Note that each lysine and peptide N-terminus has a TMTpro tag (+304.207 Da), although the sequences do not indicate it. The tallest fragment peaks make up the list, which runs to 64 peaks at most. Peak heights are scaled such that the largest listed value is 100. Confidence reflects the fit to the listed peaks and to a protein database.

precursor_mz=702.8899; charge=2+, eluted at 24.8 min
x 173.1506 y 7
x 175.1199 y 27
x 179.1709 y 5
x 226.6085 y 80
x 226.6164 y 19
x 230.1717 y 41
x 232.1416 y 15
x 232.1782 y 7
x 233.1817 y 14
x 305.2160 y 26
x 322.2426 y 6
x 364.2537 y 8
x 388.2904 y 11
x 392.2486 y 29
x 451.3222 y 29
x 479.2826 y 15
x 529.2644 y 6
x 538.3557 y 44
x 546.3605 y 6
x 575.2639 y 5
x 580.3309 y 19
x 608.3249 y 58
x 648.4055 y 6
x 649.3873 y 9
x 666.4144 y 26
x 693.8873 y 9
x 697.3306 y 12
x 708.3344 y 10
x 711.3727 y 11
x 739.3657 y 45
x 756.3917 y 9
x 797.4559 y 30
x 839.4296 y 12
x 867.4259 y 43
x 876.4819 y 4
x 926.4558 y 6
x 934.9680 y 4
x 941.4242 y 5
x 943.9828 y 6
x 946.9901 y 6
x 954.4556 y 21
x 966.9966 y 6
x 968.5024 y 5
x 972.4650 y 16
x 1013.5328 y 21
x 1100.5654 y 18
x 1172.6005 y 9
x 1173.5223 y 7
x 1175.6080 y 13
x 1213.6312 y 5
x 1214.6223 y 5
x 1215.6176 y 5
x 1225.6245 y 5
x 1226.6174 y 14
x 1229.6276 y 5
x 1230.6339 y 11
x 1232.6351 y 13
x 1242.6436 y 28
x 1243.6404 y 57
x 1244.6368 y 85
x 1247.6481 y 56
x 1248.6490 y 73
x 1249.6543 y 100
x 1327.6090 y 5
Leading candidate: SSEMQSK
Reliability: confident, 99%
Modified residues: only the fixed ones
Chemical formula: C46[13C]14H103N11[15N]4O20S
Theoretical neutral mass: 1403.7576 Da
Error: +5.5 ppm
Matched intensity: 35%
Bond coverage: 6 of 6
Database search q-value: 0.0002
Protein: Transcription factor 20 (Tcf20, Q9EPQ8)
Organism: Mus musculus
Peak assignments:
| m/z | ion |
|---|---|
| 608.3249 | b3 |
| 739.3657 | b4 |
| 538.3557 | y2 |
| 867.4259 | b5 |
| 797.4559 | y4 |
| 392.2486 | b1 |
| 451.3222 | y1 |
| 666.4144 | y3 |
| 305.2160 | intact tag |
| 1013.5328 | y6 |
| 954.4556 | b6 |
| 580.3309 | a3 |
| 479.2826 | b2 |
| 839.4296 | a5 |
| 711.3727 | a4 |
| 649.3873 | y3-NH3 |
| 693.8873 | precursor-H2O(2+) |
| 364.2537 | a1 |
| 648.4055 | y3-H2O |

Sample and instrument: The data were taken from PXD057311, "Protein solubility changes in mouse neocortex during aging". Source organism: Mus musculus. The sample was digested using trypsin. The mass spectrometer used was Orbitrap Exploris 480, with HCD as the fragmentation method.